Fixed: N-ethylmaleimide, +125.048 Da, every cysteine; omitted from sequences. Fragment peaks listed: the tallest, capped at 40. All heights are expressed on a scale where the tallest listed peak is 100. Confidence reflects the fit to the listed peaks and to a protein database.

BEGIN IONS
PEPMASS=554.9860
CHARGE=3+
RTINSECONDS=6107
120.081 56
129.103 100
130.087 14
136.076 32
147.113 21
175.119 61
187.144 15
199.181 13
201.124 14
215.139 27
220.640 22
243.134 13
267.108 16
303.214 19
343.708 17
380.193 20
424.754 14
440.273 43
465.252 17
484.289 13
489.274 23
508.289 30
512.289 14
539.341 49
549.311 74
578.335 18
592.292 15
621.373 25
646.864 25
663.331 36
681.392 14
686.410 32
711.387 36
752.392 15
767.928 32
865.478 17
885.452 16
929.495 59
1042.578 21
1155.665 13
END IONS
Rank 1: KLEHLINEFVHKR
Match confidence: 0.99
Other contenders: -
PTMs: none
Elemental formula: C76H123N23O19
Calculated mass: 1661.9366 Da
Error: -0.2 ppm
Cleavages seen: 12 of 12
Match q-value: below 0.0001
From protein: Dynein heavy chain, cytoplasmic (Dhc64C, P37276)
Taxon: Drosophila melanogaster
Assignments:
549.311 prec-NH3^3
175.119 y1
929.495 y7
120.081 immonium F
539.341 y4
440.273 y3
711.387 y11^2
767.928 y12^2
686.410 y5
508.289 b4
215.139 internal LE-CO
646.864 y10^2
621.373 b5
489.274 b8^2
220.640 y3^2
1042.578 y8
380.193 internal LEH
303.214 y2
578.335 y9^2
343.708 y5^2
465.252 y7^2
267.108 internal EH
512.289 y12^3
424.754 b7^2
243.134 internal LE
1155.665 y9

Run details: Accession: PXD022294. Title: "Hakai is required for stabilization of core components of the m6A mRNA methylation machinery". Sample species: Drosophila melanogaster. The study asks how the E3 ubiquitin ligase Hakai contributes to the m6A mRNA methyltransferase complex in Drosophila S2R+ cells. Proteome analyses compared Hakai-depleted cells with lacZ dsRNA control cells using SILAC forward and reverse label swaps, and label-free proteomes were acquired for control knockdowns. The sample: strain: S2R+; material: cells; genotype: control knockdown (lacZ dsRNA). Proteolysis was carried out with trypsin. Measured on Q Exactive Plus (HCD).